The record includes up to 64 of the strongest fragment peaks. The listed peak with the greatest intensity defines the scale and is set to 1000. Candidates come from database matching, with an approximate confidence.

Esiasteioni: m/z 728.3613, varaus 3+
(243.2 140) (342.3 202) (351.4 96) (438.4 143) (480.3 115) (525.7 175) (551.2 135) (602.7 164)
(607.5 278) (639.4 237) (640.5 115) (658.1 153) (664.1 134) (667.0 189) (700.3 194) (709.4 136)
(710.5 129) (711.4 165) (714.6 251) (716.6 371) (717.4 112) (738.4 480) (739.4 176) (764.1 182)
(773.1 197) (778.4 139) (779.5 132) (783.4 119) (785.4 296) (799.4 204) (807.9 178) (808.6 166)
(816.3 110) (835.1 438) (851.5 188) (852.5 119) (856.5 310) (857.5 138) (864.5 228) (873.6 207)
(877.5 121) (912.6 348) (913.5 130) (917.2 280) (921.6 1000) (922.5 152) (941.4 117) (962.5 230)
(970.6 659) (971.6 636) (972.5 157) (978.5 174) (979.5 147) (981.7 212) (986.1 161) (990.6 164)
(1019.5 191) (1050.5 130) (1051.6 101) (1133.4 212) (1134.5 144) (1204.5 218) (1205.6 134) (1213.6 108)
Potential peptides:
  LEVPAEVLQAYNADTMSFGK (confidence 0.99)
Modifications: none
Monoisotopic mass: 2182.0616 Da
Matched intensity: 53%
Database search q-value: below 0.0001
Identified fragments:
m/z 243.2: b2
m/z 342.3: b3
m/z 351.4: y3
m/z 438.4: y4
m/z 607.5: b11^2+
m/z 639.4: b6
m/z 640.5: b6 13C
m/z 667.0: y12^2+
m/z 700.3: b13^2+
m/z 738.4: b7
m/z 739.4: b7 13C
m/z 773.1: y14^2+
m/z 785.4: y7
m/z 807.9: b15^2+
m/z 851.5: b8
m/z 852.5: b8 13C
m/z 856.5: y8
m/z 857.5: y8 13C
m/z 873.6: b16^2+
m/z 912.6: y17-H2O^2+
m/z 917.2: b17^2+
m/z 921.6: y17^2+
m/z 970.6: y9
m/z 990.6: b18^2+
m/z 1133.4: y10
m/z 1134.5: y10 13C
m/z 1204.5: y11
m/z 1205.6: y11 13C
m/z 1213.6: b11

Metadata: The study covers Bathymodiolus thermophilus and Bathymodiolus azoricus. Sample conditions: material: gill tissue. The proteins were cleaved with trypsin. Fragment m/z values are accurate only to about 0.5.